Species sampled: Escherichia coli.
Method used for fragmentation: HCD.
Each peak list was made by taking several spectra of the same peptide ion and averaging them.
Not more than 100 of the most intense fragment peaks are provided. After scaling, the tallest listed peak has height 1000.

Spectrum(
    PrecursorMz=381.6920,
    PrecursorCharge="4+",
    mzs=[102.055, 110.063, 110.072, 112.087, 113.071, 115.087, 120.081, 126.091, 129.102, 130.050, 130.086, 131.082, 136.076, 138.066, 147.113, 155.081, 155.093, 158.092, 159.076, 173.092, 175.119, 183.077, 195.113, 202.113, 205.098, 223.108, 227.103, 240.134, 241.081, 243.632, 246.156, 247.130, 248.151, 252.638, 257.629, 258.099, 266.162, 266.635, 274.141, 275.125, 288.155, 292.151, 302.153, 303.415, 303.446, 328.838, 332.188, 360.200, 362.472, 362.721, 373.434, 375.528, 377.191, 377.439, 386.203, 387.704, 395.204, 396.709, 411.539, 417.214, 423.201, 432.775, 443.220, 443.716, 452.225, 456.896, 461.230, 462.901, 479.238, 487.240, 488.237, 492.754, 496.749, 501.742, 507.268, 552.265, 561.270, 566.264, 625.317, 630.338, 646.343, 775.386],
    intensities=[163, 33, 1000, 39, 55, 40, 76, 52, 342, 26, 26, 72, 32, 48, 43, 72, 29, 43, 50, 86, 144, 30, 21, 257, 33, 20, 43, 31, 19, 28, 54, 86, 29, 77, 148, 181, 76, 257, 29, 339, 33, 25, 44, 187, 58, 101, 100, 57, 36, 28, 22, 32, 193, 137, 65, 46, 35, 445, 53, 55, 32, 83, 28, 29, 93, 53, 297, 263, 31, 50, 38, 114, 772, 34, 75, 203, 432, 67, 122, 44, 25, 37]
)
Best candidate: HHKEAEERFNAR
Estimated confidence: firm, 99%
Modified residues: none
Theoretical neutral mass: 1522.7389 Da
Cleavages seen: 11 of 11
Protein match: Glyoxylate/hydroxypyruvate reductase B (ghrB, P37666)
Protein positions: 179-190
Organism: Escherichia coli
Residues whose order the peaks leave open: none
Peak identities:
ion	m/z
imm E	102.055
imm H	110.072
imm R-17	112.087
imm F	120.081
b2^2+	138.066
y1-17	158.092
y1	175.119
b3^2+	202.113
y2	246.156
a2	247.130
b4-18^2+	257.629
internal HK	266.162
b4^2+	266.635
b2	275.125
b5^2+	302.153
y5^2+	332.188
y3	360.200
prec-18^4+	377.191
prec-17^4+	377.439
y6-18^2+	387.704
internal HKE	395.204
y6^2+	396.709
y10^3+	417.214
y7-18^2+	452.225
y7^2+	461.230
y11^3+	462.901
y8-17^2+	488.237
y8^2+	496.749
y4	507.268
y9-18^2+	552.265
y9^2+	561.270
y10^2+	625.317
y5-17	646.343
y6-17	775.386